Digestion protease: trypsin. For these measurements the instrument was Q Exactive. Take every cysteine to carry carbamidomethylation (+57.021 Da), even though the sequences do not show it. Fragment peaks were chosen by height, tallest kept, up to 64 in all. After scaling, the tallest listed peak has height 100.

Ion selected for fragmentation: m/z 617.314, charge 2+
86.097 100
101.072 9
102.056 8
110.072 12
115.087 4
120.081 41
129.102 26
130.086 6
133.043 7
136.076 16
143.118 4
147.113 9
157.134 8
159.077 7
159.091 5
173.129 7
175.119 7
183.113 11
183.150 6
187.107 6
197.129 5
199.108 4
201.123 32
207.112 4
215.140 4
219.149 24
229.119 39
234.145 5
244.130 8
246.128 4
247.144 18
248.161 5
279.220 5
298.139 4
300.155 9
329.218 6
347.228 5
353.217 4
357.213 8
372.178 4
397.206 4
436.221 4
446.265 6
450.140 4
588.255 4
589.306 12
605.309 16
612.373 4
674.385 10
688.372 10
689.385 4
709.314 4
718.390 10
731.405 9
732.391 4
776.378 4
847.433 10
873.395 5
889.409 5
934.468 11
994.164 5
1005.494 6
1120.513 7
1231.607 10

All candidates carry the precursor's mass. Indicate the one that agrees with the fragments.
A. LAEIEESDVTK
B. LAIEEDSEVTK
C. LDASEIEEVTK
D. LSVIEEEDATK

Answer C: LDASEIEEVTK. Matched b and y ions by option: 3 for A, 3 for B, 10 for C and 3 for D.

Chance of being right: 0.99
Assignments: 86.10 = immonium L/I, 102.06 = immonium E, 129.10 = y1-H2O, 130.09 = y1-NH3, 147.11 = y1, 201.12 = a2, 229.12 = b2, 248.16 = y2, 300.16 = b3, 329.22 = y3-H2O, 347.23 = y3, 372.18 = int EIE, 605.31 = y5, 718.39 = y6, 847.43 = y7, 934.47 = y8, 1005.49 = y9